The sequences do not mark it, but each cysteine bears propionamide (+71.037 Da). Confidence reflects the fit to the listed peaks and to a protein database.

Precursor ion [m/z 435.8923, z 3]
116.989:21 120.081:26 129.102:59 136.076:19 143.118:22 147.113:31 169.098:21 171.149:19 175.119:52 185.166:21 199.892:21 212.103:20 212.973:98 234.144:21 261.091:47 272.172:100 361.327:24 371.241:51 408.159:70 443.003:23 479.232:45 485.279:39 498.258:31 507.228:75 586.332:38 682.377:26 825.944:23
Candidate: P[+15.9949]M[+15.9949]FVVNTNVPR (confidence 0.90)
Monoisotopic mass: 1304.6547 Da; Measured neutral mass: 1304.655 Da; Stretches of unproven order: P1-M2, V5-N6
Peak assignments:
- immonium F, 120.081
- y1, 175.119
- b2, 261.091
- y2, 272.172
- y3, 371.241
- b3, 408.159
- a4, 479.232
- y4, 485.279
- b4, 507.228
- y5, 586.332

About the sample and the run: Species of origin: Bos taurus. Recorded for this sample: strain: German Holstein; material: kidney cortex and medulla; medium: total mixed ration, 15% crude protein. Proteins were subjected to digestion with trypsin. Note that the instrument was Q Exactive HF.